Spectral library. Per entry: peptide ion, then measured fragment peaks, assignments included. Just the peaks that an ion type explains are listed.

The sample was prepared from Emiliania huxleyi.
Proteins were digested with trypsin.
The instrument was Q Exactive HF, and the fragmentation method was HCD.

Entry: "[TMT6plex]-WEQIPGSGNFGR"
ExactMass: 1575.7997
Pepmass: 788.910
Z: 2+
productMz: [112.0873,120.0810,145.0609,155.0816,158.0927,159.0919,172.0718,175.1191,215.1137,230.1704,232.1406,258.1082,299.1350,379.2091,388.2544,413.1787,416.2494,476.2257,517.2981,545.2925,560.2474,645.3562,673.3508,694.3296,758.4402,774.3508,786.4346,791.3795,904.4630,1014.5165,1015.4937,1032.5217,1161.5641]
i: [2,9,1,4,11,1,1,13,2,100,2,1,3,2,14,6,16,4,7,27,4,12,43,2,6,6,13,24,6,1,2,4,2]
assignment: ["immonium R-NH3","immonium F","internal-GS","internal-PG","y1-NH3","immonium W","internal-GN","y1","y2-NH3","intact tag","y2","internal-EQ","internal-PGSG","y3","a1","internal-PGSGN","b1","y4-NH3","a2","b2","internal-PGSGNF","a3","b3","y7","a4","y8-NH3","b4","y8","y9","y10-H2O","y10-NH3","y10","y11"]
ID confidence: 99%

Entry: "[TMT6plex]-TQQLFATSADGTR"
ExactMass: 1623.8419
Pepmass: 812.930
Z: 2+
productMz: [112.0872,120.0810,141.0663,157.1086,158.0926,159.0766,175.1192,230.1704,257.1247,259.1403,303.2233,315.1779,316.1620,331.2180,333.1883,431.1891,431.2829,441.2663,459.2767,559.3403,587.3353,672.4246,700.4196,819.4946,847.4888,918.5258,925.4374,1019.5725,1038.5211,1166.5865,1292.6747]
i: [6,16,2,5,21,2,45,100,2,2,12,5,6,21,90,3,5,7,18,9,32,6,16,3,9,9,11,5,5,2,2]
assignment: ["immonium R-NH3","immonium F","internal-SA-H2O","y1-H2O","y1-NH3","internal-SA","y1","intact tag","internal-QQ","y2-NH3","a1","y3-H2O","y3-NH3","b1","y3","y4-NH3","a2","b2-H2O","b2","a3","b3","a4","b4","a5","b5","b6","y9","b7","y10","y11","b10"]
ID confidence: 99%

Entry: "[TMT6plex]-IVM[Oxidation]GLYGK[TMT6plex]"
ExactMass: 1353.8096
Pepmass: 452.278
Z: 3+
productMz: [136.0759,177.0695,205.0645,230.1705,315.2597,343.2545,359.2497,376.2761,414.3280,433.2976,442.3231,525.3605,582.3820,589.3585,596.3611,618.3830,646.3801]
i: [65,2,2,100,18,35,2,52,5,63,58,8,20,14,32,2,30]
assignment: ["immonium Y","internal-M[Oxidation]G-CO","internal-M[Oxidation]G","intact tag","a1","b1","y1-NH3","y1","a2","y2","b2","b3-CH4SO","b4-CH4SO","b3","y3","a4","b4"]
ID confidence: 99%

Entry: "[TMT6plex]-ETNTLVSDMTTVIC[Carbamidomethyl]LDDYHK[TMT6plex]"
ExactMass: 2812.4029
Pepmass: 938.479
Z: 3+
productMz: [104.0534,110.0717,133.0433,136.0760,169.0973,173.1289,183.1132,185.1653,187.1080,197.1287,201.1235,203.0666,213.1600,215.1396,230.1706,246.1275,257.1711,274.1221,301.1301,331.2179,338.7029,359.2130,359.2496,376.2761,389.1496,460.2611,504.1770,513.3353,574.3039,647.3580,657.3407,675.3516,676.3983,760.4411,770.4242,788.4355,791.4255,859.5093,887.5042,906.4520,974.5386,1019.5355,1071.5535,1089.5645,1179.5660]
i: [11,21,6,25,5,7,6,5,9,4,7,3,3,4,100,13,18,10,6,9,7,14,5,95,6,8,5,42,20,12,18,61,27,6,6,61,8,3,37,15,8,6,5,30,4]
assignment: ["immonium M","immonium H","immonium C(cam)","immonium Y","internal-VS-H2O","internal-TV-CO","internal-TV-H2O","internal-LV-CO","internal-VS","internal-TL-H2O","internal-TV","internal-SD","internal-LV","internal-TL","intact tag","internal-IC[Carbamidomethyl]-CO","y2 2+","internal-IC[Carbamidomethyl]","internal-YH","a1","y3 2+","b1","y1-NH3","y1","internal-C[Carbamidomethyl]LD","b2","internal-C[Carbamidomethyl]LDD","y2","b3","a4","b4-H2O","b4","y3","a5","b5-H2O","b5","y4","a6","b6","y5","b7","y6","b8-H2O","b8","y7"]
ID confidence: 99%

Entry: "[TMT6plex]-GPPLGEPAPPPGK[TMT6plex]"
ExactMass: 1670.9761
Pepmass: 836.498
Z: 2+
productMz: [141.1023,155.0817,167.1181,169.0973,183.1493,187.0715,195.1128,211.1441,230.1704,252.1345,259.1969,268.1657,284.1245,287.1917,308.1971,349.1873,365.2188,376.2758,384.2444,397.2083,433.2975,453.3023,494.2610,530.3503,566.3865,591.3136,594.3815,609.3931,623.4081,627.4030,651.4030,693.4020,693.9047,724.4556,752.4513,780.4457,795.4923,877.4975,892.5461,920.5402,948.5355,1078.6094]
i: [4,2,4,4,6,2,5,4,100,3,9,4,3,30,4,2,5,24,12,3,12,5,11,45,17,4,16,2,2,62,16,3,5,57,10,22,2,6,7,10,16,2]
assignment: ["internal-PA-CO","internal-PG","internal-PP-CO","internal-PA","internal-PL-CO","internal-GE","internal-PP","internal-PL","intact tag","internal-PPG","a1","internal-PLG","internal-GEP","b1","internal-PPL","internal-PPPG","internal-PPLG","y1","b2","internal-PLGE","y2","a3","internal-PPLGE","y3","a4","internal-PPLGEP","b4","y4-H2O","a5","y4","b5","y12 2+","y12 2+ 13C","y5","a6","b6","y6","b7","y7","a8","b8","y9"]
ID confidence: 99%